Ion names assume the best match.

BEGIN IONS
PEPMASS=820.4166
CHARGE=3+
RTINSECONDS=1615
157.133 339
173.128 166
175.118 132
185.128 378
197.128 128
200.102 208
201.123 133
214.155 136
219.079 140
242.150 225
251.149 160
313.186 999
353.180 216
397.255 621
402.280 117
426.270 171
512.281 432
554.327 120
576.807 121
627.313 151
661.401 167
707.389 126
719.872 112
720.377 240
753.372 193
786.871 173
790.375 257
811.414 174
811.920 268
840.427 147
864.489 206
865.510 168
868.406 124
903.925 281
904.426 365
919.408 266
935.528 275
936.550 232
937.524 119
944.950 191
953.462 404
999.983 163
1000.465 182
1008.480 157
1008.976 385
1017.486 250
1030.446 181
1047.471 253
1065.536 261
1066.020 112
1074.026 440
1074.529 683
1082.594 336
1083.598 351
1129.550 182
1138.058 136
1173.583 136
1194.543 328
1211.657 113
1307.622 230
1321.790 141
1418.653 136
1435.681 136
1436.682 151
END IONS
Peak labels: y3 = 397.255, y4 = 512.281, y5 = 627.313, y6 = 790.375, y7 = 919.408, y8 = 1047.471, y9 = 1194.543, y10 = 1307.622, y11 = 1435.681, y12++ = 786.871, y13++ = 868.406, y14++ = 903.925, y15++ = 953.462, y16++ = 1017.486, y17++ = 1074.026, y18++ = 1138.058, y19++ = 1173.583, b2 = 185.128, b3 = 313.186, b4 = 426.270, b5 = 554.327, b10++ = 576.807, y8-NH3 = 1030.446, y11-NH3 = 1418.653, y15-NH3++ = 944.950, y16-H2O++ = 1008.480, y16-NH3++ = 1008.976, y18-NH3++ = 1129.550, a2 = 157.133, AQ internal = 200.102, QL-CO internal = 214.155, QL internal = 242.150, HI internal = 251.149, y14++ isotope = 904.426, y17++ isotope = 1074.529, y11 isotope = 1436.682
Potential peptides: {"LAQLQVAYHQLFQEYDN(deam)HIK": "high"}
PTMs: deamidation on N17
Elemental formula: C113H167N29O33
Theoretical neutral mass: 2458.2281 Da
Precursor error: -0.1 ppm
Source protein: NF-kappa-B essential modulator (IKBKG, Q9Y6K9)
Protein positions: 227-246

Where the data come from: Derived from Homo sapiens. Experimental condition: strain: HEK293T; material: virus-like particles; genotype: GAG-NEMO (IKBKG) bait. enzyme=trypsin. Precursor fragmentation: HCD.